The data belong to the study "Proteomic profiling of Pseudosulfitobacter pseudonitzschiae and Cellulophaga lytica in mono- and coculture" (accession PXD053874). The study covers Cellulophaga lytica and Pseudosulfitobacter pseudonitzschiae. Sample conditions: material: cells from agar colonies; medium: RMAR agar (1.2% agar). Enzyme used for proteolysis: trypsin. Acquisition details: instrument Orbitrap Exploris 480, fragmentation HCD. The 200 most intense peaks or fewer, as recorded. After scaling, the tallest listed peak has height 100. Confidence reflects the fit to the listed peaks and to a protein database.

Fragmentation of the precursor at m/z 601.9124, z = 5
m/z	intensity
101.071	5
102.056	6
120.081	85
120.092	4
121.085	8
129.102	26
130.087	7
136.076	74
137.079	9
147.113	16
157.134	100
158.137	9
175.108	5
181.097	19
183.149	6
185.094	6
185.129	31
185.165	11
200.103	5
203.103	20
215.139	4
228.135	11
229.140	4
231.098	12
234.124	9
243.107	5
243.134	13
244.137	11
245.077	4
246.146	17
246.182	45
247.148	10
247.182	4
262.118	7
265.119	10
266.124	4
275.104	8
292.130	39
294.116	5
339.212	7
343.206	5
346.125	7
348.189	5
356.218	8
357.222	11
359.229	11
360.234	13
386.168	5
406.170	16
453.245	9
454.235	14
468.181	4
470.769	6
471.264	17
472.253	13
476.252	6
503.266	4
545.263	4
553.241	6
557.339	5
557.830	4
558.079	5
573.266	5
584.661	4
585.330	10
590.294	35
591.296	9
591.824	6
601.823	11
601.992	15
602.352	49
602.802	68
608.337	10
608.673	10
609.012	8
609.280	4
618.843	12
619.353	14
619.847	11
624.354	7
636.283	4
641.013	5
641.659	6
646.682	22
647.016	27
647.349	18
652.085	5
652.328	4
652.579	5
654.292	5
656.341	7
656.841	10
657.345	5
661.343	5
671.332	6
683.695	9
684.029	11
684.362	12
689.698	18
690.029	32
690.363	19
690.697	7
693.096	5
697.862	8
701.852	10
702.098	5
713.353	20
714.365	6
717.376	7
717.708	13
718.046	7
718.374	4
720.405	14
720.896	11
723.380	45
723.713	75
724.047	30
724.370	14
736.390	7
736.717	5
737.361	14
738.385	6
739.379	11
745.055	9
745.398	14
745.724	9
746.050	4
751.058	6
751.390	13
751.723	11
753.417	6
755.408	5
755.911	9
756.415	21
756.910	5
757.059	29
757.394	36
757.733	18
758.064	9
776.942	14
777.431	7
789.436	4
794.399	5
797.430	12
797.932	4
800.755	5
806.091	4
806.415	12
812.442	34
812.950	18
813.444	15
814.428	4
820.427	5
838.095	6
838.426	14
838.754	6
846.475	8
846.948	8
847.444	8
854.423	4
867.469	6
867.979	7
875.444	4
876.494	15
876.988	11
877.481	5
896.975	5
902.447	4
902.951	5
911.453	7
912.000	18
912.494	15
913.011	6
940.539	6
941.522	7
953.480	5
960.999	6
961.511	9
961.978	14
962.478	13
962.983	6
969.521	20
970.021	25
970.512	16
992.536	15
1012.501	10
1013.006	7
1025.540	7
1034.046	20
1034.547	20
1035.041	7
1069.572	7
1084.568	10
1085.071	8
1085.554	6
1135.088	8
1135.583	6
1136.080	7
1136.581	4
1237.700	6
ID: AIYQNFTTEDAQAIKEIEKVTNHDVK
Estimated confidence: 0.99
Formula: C132H209N35O45; Monoisotopic mass: 3004.5142 Da; Explained intensity: 58%; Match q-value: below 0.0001; From protein: Adenylosuccinate lyase (Celly_0145, F0RG20); Protein positions: 68-93
Labelled peaks: 157.134 a2, 120.081 imm F, 723.713 y19^3 isotope, 136.076 imm Y, 723.380 y19^3, 246.182 y2, 292.130 internal-YQ, 757.394 y20^3 isotope, 590.294 b5, 812.442 y7, 690.029 y18^3 isotope, 185.129 b2, 724.047 y19^3 2nd isotope, 757.059 y20^3, 647.016 y17^3 isotope, 129.102 y1-H2O, 970.021 y17^2 isotope, 646.682 y17^3, 713.353 y6, 1034.547 y18^2 isotope, 1034.046 y18^2, 203.103 internal-TT, 969.521 y17^2, 690.363 y18^3 2nd isotope, 689.698 y18^3, 912.000 y16^2, 757.733 y20^3 2nd isotope, 647.349 y17^3 2nd isotope, 406.170 internal-YQN, 147.113 y1, 813.444 y7 isotope, 912.494 y16^2 isotope, 876.494 y15^2, 838.426 b7, 776.942 y13^2, 720.405 y12^2, 737.361 b6, 243.134 internal-EI, 231.098 internal-TE, 608.673 y16^3 isotope, 656.841 y11^2 isotope, 608.337 y16^3, 1084.568 y19^2, 758.064 y20^3 3rd isotope, 591.296 b5 isotope, 158.137 a2 isotope, 234.124 internal-NF-CO, 137.079 imm Y isotope, 1085.071 y19^2 isotope, 609.012 y16^3 2nd isotope, 121.085 imm F isotope, 1135.088 y20^2, 1025.540 y18-NH3^2, 130.087 y1-NH3, 656.341 y11^2, 1035.041 y18^2 2nd isotope, 262.118 internal-NF, 867.979 y15-NH3^2, 346.125 internal-TED, 1069.572 y9, 1136.080 y20^2 2nd isotope, 690.697 y18^3 3rd isotope, 470.769 y8^2, 476.252 b4, 591.824 y10^2, 553.241 internal-YQNF, 960.999 y17-NH3^2, 1135.583 y20^2 isotope, 867.469 y15-H2O^2, 940.539 y8, 185.094 internal-TT-H2O, 102.056 imm E, 175.108 internal-TT-CO, 348.189 b3, 101.071 imm Q, 243.107 internal-QN, 657.345 y11^2 2nd isotope, 573.266 b5-NH3, 200.103 internal-AQ, 386.168 internal-DAQA, 247.182 y2 isotope, 215.139 internal-EI-CO, 245.077 internal-ED, 806.091 y21^3, 584.661 y15^3, 1136.581 y20^2 3rd isotope